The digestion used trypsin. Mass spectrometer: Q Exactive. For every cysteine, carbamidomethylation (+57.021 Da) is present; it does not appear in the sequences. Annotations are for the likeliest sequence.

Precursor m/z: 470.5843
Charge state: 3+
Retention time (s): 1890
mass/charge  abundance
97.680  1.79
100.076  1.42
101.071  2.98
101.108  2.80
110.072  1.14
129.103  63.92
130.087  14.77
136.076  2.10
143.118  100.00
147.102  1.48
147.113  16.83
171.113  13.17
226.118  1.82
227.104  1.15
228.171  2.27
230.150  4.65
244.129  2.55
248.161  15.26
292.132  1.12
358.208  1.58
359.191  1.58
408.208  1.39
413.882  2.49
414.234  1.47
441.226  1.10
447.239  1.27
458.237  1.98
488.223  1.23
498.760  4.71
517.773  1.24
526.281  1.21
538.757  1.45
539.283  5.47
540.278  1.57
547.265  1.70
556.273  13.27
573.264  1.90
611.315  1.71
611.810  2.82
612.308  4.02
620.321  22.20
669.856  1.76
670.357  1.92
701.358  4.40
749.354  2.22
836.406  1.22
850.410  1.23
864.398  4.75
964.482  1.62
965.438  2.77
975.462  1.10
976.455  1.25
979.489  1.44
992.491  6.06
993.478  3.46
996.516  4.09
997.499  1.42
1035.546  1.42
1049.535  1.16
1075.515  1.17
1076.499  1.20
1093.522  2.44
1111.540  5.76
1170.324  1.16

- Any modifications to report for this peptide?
  No, there is none to report.

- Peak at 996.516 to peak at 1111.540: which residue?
  The step is 115.024; aspartate (D) has residue mass 115.027 and matches it.

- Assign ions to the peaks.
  {"147.113": "y1", "248.161": "y2", "539.283": "y4", "996.516": "y8", "498.760": "y8(2+)", "1111.540": "y9", "556.273": "y9(2+)", "620.321": "y10(2+)", "413.882": "y10(3+)", "669.856": "y11(2+)", "171.113": "b2", "414.234": "b4", "517.773": "b9(2+)", "129.103": "y1-H2O", "130.087": "y1-NH3", "230.150": "y2-H2O", "358.208": "y3-H2O", "359.191": "y3-NH3", "979.489": "y8-NH3", "1093.522": "y9-H2O", "547.265": "y9-H2O(2+)", "611.315": "y10-H2O(2+)", "611.810": "y10-NH3(2+)", "143.118": "a2", "228.171": "int VK", "244.129": "int KD", "292.132": "int YQ", "458.237": "int DSVR", "101.071": "imm. Q", "101.108": "imm. K", "136.076": "imm. Y", "612.308": "y10-NH3(2+) isotope", "670.357": "y11(2+) isotope"}

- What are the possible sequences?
  AVKDSVRDYQTK
Confidence: high, 99%